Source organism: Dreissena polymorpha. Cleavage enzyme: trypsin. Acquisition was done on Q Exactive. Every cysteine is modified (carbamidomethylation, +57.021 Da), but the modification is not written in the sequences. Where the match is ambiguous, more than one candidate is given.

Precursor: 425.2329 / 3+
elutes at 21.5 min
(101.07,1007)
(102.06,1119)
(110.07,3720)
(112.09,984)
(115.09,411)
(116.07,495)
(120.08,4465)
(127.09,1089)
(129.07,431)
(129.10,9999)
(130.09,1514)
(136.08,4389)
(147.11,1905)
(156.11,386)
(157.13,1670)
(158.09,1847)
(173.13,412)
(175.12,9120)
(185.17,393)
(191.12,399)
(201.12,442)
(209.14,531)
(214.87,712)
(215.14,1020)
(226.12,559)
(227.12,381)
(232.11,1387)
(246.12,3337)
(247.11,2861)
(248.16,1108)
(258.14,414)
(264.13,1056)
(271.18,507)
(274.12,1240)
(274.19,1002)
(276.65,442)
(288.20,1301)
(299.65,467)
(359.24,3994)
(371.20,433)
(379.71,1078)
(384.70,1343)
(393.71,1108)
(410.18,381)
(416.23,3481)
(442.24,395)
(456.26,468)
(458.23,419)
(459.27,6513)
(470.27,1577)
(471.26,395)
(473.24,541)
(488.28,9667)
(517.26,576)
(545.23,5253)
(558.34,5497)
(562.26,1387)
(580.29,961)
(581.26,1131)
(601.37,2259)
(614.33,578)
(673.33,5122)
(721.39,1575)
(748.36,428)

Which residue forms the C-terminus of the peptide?
Arginine [R].

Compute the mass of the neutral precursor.
Using (m/z − 1.00728) × 3, the mass is 1272.677 Da.

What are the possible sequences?
  GSREDKIEALR (firm, 99%)

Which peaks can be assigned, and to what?
ion	m/z
y4	488.28
y1	175.12
b5	545.23
b6	673.33
y3	359.24
y5	601.37
y1-NH3	158.09
y4-H2O	470.27
b7-H2O++	384.70
y2	288.20
E immonium	102.06
b7++	393.71
R-NH3 immonium	112.09
y2-NH3	271.18
b8++	458.23
y4-NH3	471.26